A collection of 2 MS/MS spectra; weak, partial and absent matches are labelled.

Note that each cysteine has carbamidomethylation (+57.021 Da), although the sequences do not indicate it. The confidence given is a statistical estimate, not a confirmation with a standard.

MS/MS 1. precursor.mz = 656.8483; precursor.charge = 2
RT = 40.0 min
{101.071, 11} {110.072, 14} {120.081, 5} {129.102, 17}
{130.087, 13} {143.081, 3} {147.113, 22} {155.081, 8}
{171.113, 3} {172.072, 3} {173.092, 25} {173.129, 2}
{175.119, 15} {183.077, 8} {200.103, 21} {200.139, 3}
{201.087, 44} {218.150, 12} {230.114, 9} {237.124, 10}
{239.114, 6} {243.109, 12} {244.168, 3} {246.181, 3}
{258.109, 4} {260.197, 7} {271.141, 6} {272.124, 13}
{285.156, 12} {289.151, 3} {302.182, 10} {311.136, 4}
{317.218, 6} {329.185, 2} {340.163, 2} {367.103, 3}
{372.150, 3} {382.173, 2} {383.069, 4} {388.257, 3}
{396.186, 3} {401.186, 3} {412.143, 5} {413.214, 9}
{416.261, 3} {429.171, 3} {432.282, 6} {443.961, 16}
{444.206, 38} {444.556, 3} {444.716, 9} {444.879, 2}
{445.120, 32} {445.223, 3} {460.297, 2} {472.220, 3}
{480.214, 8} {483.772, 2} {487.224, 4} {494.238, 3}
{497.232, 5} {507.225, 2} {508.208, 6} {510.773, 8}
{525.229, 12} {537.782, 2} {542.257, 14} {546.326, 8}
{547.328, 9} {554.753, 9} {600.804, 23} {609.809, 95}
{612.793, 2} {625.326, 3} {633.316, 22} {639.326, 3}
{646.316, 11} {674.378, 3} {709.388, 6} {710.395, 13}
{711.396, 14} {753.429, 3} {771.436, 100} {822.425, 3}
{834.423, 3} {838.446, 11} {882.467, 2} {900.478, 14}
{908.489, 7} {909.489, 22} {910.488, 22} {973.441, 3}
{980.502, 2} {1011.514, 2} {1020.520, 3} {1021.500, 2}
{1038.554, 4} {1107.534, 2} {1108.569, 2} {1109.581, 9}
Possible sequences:
* LGNQEPGGQTALK 99%
Peak labels:
- 101.071: immonium Q
- 129.102: y1-H2O+
- 130.087: y1-NH3+
- 147.113: y1+
- 171.113: b2+
- 243.109: int GGQ
- 260.197: y2+
- 285.156: b3+
- 329.185: y7-NH3++
- 340.163: int PGGQ
- 372.150: int NQE
- 396.186: b4-NH3+
- 413.214: b4+
- 429.171: int GNQE
- 432.282: y4+
- 525.229: b5-NH3+
- 542.257: b5+
- 674.378: y7+
- 753.429: y8-H2O+
- 771.436: y8+
- 882.467: y9-H2O+
- 900.478: y9+
- 1011.514: y10-NH3+

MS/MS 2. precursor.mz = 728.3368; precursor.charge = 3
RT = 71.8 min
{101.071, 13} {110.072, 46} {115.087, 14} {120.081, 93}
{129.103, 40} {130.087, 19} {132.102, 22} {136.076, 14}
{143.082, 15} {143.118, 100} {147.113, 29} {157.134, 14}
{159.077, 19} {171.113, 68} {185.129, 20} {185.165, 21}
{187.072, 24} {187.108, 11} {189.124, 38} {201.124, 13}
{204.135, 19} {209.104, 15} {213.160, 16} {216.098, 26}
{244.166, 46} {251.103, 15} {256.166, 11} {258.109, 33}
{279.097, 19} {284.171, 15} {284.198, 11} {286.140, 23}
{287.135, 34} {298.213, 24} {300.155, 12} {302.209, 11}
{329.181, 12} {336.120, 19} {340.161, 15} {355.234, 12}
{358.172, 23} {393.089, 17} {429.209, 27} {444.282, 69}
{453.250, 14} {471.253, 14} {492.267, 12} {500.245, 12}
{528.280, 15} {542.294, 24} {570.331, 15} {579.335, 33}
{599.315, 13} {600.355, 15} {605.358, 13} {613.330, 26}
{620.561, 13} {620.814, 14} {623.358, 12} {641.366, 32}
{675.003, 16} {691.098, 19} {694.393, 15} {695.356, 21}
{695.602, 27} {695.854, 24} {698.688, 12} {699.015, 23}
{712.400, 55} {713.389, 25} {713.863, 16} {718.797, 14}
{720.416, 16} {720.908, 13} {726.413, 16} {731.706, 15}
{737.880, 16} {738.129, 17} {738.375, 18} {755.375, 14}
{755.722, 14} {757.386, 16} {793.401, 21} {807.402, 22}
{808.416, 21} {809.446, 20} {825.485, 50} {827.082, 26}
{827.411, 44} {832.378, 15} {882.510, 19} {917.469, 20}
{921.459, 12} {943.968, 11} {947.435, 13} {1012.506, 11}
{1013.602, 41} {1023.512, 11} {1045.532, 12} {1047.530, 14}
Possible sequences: no reliable match

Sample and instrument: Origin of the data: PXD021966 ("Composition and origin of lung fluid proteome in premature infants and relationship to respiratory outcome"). The sample under study is from Homo sapiens. Experimental condition: material: blood plasma; clinical group: intubated premature infant with lung injury. For digestion, trypsin was used. Spectra were recorded on Q Exactive using HCD fragmentation.